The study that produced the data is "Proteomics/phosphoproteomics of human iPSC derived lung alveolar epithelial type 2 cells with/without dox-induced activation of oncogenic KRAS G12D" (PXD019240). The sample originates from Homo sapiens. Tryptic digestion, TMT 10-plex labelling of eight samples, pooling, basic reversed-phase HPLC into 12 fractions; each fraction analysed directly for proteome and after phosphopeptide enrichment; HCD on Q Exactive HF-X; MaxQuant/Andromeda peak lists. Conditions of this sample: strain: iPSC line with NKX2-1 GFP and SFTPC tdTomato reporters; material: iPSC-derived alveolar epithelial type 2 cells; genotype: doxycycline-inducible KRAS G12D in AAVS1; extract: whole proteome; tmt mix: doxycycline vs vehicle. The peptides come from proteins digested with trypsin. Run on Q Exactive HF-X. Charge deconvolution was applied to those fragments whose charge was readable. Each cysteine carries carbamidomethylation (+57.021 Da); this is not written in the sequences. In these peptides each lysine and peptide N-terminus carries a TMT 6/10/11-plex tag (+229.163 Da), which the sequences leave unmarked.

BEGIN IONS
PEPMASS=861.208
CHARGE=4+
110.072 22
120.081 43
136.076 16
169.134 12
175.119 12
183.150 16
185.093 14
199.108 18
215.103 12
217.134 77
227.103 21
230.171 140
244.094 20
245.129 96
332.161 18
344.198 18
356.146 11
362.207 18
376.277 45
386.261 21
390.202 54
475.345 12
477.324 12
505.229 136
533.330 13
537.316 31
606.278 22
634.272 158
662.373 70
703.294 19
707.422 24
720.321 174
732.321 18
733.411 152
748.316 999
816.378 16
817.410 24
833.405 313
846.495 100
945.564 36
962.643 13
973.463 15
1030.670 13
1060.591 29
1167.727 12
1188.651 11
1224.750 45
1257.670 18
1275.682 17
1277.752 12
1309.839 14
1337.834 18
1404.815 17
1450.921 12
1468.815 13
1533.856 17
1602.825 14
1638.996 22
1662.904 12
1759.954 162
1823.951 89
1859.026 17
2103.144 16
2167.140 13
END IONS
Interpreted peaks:
F immonium: 120.081
whole tag: 230.171
y1: 376.277
b2: 386.261
y2: 477.324
b3: 533.330
b4: 662.373
b5: 733.411
b6: 846.495
b7: 945.564
y4: 962.643
b8: 1060.591
b9: 1188.651
b10-H2O: 1257.670
b10: 1275.682
y8-CH4SO: 1404.815
y8: 1468.815
y9-CH4SO: 1533.856
y10-CH4SO: 1662.904
y11-CH4SO: 1759.954
y11: 1823.951
y12-CH4SO: 1859.026
y14-CH4SO: 2103.144
y14: 2167.140
What it could be:
- GVFEAIVDQSPFVPEETM(+15.99)EEQKTK, 0.99
Modified residues: oxidation on M18; Formula: C145[13C]12H248N31[15N]3O49S; Monoisotopic mass: 3440.7994 Da; Explained intensity: 29%; Backbone bonds with an ion: 14 of 23; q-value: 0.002; Source protein: Ribosomal RNA processing protein 1 homolog B (RRP1B, Q14684); Protein's organism: Homo sapiens; Measured neutral mass: 3440.803 Da